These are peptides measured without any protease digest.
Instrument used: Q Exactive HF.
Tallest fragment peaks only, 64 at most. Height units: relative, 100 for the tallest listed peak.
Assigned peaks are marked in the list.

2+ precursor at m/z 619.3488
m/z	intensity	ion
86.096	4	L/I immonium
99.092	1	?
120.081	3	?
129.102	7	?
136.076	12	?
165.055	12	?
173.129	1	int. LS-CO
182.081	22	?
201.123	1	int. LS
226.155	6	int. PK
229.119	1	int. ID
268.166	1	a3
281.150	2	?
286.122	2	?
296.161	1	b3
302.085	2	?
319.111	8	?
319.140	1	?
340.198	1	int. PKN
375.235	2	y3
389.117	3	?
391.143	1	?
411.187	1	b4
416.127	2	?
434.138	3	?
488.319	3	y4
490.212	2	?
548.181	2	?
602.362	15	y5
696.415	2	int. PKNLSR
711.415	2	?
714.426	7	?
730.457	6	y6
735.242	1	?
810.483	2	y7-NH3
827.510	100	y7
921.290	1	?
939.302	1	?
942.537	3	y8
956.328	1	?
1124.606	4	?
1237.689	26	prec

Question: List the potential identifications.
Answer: [-17.0265]-QAIDPKNLSRL 0.99

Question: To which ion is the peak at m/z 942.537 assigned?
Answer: Ion y8 is the peak at m/z 942.537: the last 8 residues (DPKNLSRL), charge 1+.

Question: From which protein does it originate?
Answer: Serine-protein kinase ATM (ATM, Q13315, Homo sapiens), residues 3038 to 3048.